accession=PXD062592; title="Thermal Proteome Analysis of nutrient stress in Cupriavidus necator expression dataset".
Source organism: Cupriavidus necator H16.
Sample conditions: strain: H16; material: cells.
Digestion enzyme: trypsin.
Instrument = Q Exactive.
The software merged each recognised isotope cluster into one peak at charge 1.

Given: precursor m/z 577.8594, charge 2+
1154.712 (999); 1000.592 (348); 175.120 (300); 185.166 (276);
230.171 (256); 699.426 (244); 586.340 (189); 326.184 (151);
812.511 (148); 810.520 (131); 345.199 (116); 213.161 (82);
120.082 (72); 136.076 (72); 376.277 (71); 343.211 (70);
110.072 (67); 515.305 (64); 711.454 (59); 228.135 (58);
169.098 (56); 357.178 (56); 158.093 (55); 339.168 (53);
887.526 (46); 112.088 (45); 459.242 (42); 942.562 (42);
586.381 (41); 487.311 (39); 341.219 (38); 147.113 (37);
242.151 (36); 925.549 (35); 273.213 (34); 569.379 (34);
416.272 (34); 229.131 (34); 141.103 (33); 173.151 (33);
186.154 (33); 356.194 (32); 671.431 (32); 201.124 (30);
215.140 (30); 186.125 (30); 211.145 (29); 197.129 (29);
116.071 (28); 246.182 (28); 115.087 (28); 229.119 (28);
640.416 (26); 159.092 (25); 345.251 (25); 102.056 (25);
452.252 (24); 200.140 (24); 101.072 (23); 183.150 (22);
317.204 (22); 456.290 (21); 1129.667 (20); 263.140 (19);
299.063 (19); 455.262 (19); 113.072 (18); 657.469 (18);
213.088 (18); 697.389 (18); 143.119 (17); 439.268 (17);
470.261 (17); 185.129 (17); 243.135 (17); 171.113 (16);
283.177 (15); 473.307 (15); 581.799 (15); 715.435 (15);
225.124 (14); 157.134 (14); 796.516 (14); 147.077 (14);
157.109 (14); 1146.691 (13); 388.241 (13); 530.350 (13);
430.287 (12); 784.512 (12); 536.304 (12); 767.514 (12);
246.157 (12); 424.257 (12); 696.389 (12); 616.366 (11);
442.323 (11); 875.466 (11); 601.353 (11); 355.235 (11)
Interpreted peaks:
| m/z | ion |
|---|---|
| 112.088 | imm. R-NH3 |
| 157.109 | y1-H2O |
| 158.093 | y1-NH3 |
| 175.120 | y1 |
| 229.131 | y2-NH3 |
| 230.171 | tag ion |
| 242.151 | int. VAA |
| 246.157 | y2 |
| 317.204 | a1 |
| 326.184 | y3-NH3 |
| 343.211 | y3 |
| 345.199 | b1 |
| 355.235 | int. VAAL |
| 416.272 | a2 |
| 439.268 | y4-NH3 |
| 456.290 | y4 |
| 487.311 | a3 |
| 515.305 | b3 |
| 569.379 | y5 |
| 586.340 | b4 |
| 640.416 | y6 |
| 671.431 | a5 |
| 699.426 | b5 |
| 711.454 | y7 |
| 784.512 | a6 |
| 810.520 | y8 |
| 812.511 | b6 |
| 1154.712 | prec |
Matches: {"[+229.1629]-DVAALLPAR": "99%"}
Modifications: a TMT 6/10/11-plex tag on the N-terminus | Calculated monoisotopic mass: 1153.7022 Da | Precursor mass error: +1.8 ppm | Matched intensity: 55% | Backbone bonds with an ion: 8 of 8 | Observed mass: 1153.704 Da | Termini: one end was not made by the enzyme